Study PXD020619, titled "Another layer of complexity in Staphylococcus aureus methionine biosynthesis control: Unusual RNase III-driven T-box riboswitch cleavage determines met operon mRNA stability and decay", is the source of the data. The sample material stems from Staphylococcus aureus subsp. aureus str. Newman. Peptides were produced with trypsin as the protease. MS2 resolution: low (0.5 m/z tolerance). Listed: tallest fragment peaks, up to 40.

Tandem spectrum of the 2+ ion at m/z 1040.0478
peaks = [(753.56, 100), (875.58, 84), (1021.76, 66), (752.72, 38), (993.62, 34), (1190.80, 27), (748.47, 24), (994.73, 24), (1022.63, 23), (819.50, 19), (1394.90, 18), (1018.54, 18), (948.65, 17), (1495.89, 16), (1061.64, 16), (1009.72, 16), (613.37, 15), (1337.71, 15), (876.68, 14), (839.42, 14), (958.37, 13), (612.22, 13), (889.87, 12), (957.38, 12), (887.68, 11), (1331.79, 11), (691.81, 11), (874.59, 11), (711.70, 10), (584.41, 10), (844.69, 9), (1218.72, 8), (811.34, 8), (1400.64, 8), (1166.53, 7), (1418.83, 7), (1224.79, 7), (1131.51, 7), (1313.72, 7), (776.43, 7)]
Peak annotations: b5 = 584.41, y6 = 748.47, y7 = 819.50, y8 = 948.65, b9 = 1018.54, y9 = 1061.64, b10 = 1131.51, y10 = 1190.80, b12-H2O = 1313.72, b12 = 1331.79, y11 = 1337.71, y12 = 1394.90, b13-H2O = 1400.64, b13 = 1418.83, y13 = 1495.89
Match: IDLLETGFELEASTYLVR(+10.01) (confidence 0.99)
Calculated monoisotopic mass: 2078.0811 Da | Backbone bonds with an ion: 9 of 17 | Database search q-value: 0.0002 | Protein: Uncharacterized protein (NWMN_1859, A0A0H3K9H6)